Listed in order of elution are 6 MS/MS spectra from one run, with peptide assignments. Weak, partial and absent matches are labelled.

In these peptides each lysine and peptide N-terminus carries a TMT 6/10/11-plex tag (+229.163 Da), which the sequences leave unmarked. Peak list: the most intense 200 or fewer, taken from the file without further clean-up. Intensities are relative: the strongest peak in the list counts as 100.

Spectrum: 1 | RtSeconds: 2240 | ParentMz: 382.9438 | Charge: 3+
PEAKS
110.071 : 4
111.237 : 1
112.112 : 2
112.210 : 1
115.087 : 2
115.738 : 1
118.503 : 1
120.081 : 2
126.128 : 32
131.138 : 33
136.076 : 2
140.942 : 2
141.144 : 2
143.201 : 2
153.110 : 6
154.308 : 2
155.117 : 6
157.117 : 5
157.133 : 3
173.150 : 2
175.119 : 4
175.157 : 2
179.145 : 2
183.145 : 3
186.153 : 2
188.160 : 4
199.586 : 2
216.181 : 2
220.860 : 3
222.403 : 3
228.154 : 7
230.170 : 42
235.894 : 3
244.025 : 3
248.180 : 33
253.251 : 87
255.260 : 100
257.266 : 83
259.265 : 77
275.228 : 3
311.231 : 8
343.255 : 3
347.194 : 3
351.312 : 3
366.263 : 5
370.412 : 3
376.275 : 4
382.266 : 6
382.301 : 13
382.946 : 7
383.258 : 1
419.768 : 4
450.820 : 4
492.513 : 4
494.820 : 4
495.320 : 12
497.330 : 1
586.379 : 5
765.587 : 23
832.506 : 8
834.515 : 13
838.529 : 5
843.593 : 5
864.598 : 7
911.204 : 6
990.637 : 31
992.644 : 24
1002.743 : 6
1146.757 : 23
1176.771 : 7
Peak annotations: none made
Possible peptides: unassigned

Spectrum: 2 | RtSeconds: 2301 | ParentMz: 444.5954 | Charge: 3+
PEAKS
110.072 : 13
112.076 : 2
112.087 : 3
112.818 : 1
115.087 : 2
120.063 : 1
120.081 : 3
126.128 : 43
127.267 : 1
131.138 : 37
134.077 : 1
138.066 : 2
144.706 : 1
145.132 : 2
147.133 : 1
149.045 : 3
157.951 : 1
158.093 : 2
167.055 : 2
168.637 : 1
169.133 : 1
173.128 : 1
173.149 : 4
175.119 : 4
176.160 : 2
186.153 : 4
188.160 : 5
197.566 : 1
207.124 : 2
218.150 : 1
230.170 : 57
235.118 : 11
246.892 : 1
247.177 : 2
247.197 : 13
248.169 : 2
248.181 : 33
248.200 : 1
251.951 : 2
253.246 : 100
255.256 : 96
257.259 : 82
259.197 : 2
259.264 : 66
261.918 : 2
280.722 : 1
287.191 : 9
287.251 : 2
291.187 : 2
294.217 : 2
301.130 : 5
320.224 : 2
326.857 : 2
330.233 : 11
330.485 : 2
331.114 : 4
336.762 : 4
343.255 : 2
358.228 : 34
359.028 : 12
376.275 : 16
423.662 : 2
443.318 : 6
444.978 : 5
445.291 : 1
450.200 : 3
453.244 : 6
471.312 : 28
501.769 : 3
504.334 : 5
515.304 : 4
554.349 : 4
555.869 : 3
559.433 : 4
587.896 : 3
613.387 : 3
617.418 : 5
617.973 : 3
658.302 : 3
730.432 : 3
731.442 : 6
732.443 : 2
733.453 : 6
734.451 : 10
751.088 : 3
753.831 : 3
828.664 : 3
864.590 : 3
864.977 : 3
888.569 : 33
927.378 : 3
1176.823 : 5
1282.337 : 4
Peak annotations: none made
Possible peptides: no reliable match

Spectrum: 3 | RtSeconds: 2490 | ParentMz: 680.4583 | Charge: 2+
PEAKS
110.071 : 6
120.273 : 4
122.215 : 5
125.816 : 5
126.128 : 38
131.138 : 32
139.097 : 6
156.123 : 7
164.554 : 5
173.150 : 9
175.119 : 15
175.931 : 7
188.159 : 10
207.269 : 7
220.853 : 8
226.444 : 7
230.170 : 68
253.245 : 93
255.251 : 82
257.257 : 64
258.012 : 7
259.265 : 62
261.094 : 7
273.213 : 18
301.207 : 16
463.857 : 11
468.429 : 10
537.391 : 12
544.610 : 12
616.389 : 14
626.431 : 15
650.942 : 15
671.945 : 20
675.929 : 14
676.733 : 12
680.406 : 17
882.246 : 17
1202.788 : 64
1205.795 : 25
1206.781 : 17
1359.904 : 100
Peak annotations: none made
Possible peptides: no peptide assigned

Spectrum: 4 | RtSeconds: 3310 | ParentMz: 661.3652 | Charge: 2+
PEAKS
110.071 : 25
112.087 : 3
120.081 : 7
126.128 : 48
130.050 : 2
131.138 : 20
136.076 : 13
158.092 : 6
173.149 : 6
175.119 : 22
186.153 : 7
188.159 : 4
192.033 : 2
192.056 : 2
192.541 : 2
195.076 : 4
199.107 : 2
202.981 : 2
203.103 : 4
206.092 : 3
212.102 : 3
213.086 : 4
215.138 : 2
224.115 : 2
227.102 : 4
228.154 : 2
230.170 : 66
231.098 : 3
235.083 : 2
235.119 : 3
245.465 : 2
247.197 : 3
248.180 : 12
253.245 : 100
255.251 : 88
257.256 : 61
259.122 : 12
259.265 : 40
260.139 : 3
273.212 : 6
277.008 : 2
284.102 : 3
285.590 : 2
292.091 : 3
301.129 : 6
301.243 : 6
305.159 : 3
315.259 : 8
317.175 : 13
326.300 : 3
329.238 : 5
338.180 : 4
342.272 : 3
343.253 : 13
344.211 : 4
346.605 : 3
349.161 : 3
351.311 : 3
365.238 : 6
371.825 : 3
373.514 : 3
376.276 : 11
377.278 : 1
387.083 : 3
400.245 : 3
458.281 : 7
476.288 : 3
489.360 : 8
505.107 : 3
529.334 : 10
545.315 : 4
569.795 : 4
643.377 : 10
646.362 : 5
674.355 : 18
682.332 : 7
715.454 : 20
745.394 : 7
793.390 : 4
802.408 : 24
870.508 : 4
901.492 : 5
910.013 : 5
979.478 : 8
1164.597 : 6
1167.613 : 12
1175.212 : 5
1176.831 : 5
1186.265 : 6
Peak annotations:
  175.119 y1
  338.180 y2
  793.390 y6
  979.478 y7
  343.253 b1
  529.334 b2
  643.377 b3
  870.508 b5
  158.092 y1-NH3
  315.259 a1
  112.087 R-NH3 immonium
  136.076 Y immonium
  230.170 cleaved tag
  126.128 reporter
  131.138 reporter
Possible peptides:
- LWNLNNYR [0.60]

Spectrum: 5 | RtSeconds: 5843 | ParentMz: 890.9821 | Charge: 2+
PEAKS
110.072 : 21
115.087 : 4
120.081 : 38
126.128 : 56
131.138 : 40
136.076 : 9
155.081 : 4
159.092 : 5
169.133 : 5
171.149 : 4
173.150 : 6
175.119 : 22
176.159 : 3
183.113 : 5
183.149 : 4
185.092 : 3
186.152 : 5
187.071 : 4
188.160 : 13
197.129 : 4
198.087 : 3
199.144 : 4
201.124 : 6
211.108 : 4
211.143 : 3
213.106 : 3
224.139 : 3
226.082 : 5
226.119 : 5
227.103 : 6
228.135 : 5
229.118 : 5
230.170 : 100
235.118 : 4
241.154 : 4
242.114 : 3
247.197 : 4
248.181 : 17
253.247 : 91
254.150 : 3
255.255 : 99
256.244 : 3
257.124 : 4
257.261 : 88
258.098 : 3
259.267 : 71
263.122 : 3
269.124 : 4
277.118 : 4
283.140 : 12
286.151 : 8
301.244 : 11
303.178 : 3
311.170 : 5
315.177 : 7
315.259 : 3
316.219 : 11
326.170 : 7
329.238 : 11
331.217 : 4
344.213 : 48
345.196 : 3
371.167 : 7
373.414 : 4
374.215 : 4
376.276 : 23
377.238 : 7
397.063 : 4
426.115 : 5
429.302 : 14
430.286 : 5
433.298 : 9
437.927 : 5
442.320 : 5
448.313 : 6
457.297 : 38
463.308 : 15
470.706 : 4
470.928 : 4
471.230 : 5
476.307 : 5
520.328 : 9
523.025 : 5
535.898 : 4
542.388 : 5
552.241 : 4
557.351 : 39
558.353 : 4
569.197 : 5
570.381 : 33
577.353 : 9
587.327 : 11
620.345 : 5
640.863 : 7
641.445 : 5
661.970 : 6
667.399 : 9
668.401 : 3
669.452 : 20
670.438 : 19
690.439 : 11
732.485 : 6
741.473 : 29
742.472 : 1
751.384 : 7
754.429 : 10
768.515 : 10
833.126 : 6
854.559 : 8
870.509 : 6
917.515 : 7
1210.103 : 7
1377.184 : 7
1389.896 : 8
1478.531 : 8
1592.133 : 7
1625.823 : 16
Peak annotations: none made
Possible peptides: unknown

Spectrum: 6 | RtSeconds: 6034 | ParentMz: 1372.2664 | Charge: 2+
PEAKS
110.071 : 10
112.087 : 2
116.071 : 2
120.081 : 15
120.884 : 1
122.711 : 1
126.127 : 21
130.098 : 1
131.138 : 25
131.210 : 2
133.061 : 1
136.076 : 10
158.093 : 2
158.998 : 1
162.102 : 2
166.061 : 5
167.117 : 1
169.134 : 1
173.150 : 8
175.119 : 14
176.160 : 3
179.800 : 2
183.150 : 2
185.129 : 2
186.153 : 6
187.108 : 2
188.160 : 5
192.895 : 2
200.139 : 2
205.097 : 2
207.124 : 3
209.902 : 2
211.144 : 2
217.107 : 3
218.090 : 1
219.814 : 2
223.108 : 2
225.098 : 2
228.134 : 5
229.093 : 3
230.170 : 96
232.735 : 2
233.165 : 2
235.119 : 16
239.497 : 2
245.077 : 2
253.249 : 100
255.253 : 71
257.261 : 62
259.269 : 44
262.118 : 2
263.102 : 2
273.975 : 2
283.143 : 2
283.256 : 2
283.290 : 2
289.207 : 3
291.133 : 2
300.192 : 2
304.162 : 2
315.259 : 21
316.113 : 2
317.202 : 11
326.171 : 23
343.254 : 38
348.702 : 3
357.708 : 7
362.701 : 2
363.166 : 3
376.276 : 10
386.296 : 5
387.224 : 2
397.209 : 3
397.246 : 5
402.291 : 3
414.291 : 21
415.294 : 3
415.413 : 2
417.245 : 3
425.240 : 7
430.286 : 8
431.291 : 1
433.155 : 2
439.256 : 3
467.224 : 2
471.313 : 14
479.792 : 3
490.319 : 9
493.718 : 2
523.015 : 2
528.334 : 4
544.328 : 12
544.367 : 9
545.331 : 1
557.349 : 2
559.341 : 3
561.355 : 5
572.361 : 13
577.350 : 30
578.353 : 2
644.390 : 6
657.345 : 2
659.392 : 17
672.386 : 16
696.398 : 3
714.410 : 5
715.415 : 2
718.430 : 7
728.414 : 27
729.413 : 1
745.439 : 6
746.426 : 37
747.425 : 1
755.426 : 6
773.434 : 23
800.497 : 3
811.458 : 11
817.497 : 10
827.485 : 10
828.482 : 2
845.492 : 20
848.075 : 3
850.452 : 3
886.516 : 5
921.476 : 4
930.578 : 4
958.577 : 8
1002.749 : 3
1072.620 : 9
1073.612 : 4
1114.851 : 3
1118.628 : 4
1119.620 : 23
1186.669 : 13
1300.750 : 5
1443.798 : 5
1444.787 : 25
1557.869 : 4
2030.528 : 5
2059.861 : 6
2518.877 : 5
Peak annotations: none made
Possible peptides: none found
Seems to contain ions of: LAGTSSVINNLPLDVVAATFNLQR (2+), giving y1 175.119, b2 414.291, b3 471.313, b4 572.361, b5 659.392, b6 746.426, b7 845.492, b8 958.577, b9 1072.620, y10 1118.628, b10 1186.669, y13 1443.798

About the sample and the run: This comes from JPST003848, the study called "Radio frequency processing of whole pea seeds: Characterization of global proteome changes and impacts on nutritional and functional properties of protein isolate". The origin of the sample is Lathyrus oleraceus subsp. oleraceus. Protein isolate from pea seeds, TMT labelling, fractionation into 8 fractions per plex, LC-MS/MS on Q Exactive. Sample conditions: material: seed protein isolate. Cleavage enzyme: trypsin. The measurements were made on Q Exactive.